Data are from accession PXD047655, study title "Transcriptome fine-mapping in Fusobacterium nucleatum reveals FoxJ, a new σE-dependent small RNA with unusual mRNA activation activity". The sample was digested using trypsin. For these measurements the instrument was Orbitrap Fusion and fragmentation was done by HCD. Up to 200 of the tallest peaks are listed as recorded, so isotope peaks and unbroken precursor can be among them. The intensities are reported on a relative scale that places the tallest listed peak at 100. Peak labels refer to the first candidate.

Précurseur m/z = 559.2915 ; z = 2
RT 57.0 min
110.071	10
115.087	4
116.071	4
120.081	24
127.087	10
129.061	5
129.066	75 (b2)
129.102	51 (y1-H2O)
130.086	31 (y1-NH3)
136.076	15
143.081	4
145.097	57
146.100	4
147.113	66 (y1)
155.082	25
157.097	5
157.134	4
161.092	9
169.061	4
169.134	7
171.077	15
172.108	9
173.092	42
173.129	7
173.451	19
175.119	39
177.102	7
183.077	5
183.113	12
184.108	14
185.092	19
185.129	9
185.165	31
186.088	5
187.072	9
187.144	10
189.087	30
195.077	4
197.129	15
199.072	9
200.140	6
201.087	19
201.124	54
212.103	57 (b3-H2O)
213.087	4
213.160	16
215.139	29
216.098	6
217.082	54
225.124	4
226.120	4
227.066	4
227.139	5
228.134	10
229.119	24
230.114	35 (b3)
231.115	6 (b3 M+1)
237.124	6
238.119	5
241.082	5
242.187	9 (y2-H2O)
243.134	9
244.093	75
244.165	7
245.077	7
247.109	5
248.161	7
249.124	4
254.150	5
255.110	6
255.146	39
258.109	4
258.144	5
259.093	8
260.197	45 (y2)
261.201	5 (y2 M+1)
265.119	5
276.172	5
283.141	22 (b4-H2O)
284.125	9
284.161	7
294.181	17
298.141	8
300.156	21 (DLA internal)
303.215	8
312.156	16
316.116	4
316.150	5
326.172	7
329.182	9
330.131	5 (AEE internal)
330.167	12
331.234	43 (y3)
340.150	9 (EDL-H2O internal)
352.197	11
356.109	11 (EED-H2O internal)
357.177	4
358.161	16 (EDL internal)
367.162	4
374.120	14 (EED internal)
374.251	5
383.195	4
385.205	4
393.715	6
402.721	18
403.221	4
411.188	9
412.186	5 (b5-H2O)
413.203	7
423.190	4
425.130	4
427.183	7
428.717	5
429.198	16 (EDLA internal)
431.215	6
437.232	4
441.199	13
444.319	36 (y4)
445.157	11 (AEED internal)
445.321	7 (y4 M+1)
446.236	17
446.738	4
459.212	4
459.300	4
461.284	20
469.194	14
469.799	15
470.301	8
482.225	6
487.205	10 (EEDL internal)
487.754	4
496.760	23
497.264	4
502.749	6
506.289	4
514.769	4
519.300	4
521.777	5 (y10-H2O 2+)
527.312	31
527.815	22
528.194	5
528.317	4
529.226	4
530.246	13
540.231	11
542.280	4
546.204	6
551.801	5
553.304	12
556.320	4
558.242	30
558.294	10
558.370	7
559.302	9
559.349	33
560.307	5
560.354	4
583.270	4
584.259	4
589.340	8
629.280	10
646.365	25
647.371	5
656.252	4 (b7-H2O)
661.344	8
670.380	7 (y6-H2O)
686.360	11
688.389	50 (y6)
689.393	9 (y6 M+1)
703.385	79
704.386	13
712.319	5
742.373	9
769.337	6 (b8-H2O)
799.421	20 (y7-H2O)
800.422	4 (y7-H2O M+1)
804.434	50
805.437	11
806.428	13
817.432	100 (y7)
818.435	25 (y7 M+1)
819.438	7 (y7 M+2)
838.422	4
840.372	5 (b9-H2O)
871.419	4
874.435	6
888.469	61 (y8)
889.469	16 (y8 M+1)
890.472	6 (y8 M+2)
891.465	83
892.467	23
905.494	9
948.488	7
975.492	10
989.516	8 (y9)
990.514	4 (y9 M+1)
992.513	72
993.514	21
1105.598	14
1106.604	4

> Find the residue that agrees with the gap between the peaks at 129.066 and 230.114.
Measured gap 101.048 versus residue mass 101.048: a match to threonine (T).

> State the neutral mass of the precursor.
1116.568 Da [(m/z − 1.00728) × 2].

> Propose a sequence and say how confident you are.
GATAEEDLALK
How sure: 99%
Further peaks fit a co-eluting peptide: GADLSELTSTGGQSAKR, charge 3, m/z 559.95; its peaks: y1 175.119, b3 244.093, y2 303.215, b4 357.177, y3 374.251, y4 461.284, y5 589.340, y6 646.365, y7 703.385, y8 804.434, y9 891.465, y10 992.513, y11 1105.598